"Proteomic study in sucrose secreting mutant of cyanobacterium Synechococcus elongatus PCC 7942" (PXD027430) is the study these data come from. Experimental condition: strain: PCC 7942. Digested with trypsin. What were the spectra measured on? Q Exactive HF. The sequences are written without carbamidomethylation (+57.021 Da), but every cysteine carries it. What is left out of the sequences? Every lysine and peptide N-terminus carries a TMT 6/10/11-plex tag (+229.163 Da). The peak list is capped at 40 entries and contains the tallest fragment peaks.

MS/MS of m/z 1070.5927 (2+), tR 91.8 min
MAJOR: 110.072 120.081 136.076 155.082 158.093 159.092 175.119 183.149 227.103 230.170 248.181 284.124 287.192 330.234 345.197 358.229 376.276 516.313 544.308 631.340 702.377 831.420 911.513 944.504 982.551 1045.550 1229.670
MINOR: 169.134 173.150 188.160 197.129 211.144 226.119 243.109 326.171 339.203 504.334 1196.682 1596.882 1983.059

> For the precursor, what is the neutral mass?
By the relation M = (m/z − 1.00728) × 2, M is 2139.171 Da.

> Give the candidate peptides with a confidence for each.
GAWSAELTLAPGPLQMLR 99%

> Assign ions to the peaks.
internal PG 155.082
y(1)-NH3 158.093
imm. W 159.092
y(1) 175.119
internal PL-CO 183.149
internal PL 211.144
internal APG 226.119
cleaved tag 230.170
b(1) 287.192
a(2) 330.234
internal PLQ 339.203
b(2) 358.229
a(3) 516.313
b(3) 544.308
b(4) 631.340
b(5) 702.377
b(6) 831.420
y(8) 911.513
b(7) 944.504
y(9) 982.551
b(8) 1045.550
y(11) 1196.682
b(10) 1229.670
y(15) 1596.882